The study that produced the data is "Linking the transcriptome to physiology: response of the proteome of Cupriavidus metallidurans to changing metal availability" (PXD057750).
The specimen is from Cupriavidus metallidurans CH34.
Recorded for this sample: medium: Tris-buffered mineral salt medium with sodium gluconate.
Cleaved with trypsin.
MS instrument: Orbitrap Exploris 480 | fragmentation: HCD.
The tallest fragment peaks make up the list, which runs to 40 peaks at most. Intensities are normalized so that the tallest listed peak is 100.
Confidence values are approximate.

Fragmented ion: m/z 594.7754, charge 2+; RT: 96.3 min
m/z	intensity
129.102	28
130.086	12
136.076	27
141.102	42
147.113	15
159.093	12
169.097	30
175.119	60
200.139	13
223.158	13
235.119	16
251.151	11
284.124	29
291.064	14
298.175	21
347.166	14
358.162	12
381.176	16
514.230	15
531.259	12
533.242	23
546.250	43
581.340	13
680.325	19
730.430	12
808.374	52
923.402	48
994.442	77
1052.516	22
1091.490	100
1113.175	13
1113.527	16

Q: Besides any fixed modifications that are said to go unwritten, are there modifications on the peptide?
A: No, there is none to report.

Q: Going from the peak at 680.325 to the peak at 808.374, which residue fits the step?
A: They sit 128.049 apart, and that matches glutamine (Q) (residue mass 128.059).

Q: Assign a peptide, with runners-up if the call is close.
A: PPADQFWGDR
Estimated confidence: 99%
Not ruled out: none in contention

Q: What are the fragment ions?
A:
- 141.102: int PA-28
- 159.093: W immonium
- 169.097: int PA
- 175.119: y1
- 284.124: int PAD
- 347.166: y3
- 381.176: b4
- 533.242: y4
- 546.250: y9(2+)
- 680.325: y5
- 808.374: y6
- 923.402: y7
- 994.442: y8
- 1091.490: y9

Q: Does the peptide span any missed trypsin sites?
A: Count: 0.

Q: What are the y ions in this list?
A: y1, y3, y4, y5, y6, y7, y8 and y9.

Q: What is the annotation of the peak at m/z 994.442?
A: m/z 994.442 represents y8, namely the last 8 residues (ADQFWGDR), charge 1+.

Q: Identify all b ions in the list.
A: b4.